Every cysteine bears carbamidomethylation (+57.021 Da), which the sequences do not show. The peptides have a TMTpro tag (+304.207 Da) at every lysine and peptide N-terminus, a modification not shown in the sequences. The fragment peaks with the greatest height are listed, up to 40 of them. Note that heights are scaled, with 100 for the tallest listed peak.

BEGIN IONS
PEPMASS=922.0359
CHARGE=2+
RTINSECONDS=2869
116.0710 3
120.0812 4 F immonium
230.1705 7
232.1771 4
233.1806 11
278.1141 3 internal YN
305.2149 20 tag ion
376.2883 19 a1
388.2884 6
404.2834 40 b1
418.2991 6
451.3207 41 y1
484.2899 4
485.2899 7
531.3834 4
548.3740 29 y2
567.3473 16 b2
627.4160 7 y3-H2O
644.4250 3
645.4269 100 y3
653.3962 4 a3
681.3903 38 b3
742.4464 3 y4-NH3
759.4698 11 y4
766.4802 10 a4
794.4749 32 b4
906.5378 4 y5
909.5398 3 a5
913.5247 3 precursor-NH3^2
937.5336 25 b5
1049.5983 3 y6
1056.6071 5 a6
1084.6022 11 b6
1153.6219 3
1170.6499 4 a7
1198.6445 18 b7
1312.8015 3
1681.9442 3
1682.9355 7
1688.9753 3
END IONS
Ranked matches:
1. VYNIE[Methyl]FNPPK - 90%
Chemical formula: C75[13C]14H137N15[15N]4O22
Monoisotopic mass: 1842.0537 Da
Mass error: +1.9 ppm
Intensity explained: 86%
Bonds covered: 9 of 9
From protein: GTP:AMP phosphotransferase AK3, mitochondrial (AK3, Q9UIJ7)

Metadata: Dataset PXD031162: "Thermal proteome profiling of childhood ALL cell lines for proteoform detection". Sample organism: Homo sapiens. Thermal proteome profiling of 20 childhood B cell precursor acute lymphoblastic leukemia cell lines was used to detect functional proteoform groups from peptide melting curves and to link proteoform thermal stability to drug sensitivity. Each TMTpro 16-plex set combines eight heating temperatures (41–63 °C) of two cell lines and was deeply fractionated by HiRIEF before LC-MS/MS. Cells heated 3 min at 8 temperatures (41–63 °C), freeze-thaw lysis, soluble fraction digested with Lys-C/trypsin, TMTpro 16-plex labeled (two cell lines per set), HiRIEF fractionation (pI 3-10), nanoLC C18 on Q Exactive HF, DDA top5 HCD. Recorded for this sample: material: cells; health: childhood B cell precursor acute lymphoblastic leukemia; extract: soluble protein after heat treatment; fraction: 56. For digestion, trypsin was used. These are HCD spectra acquired on Q Exactive HF.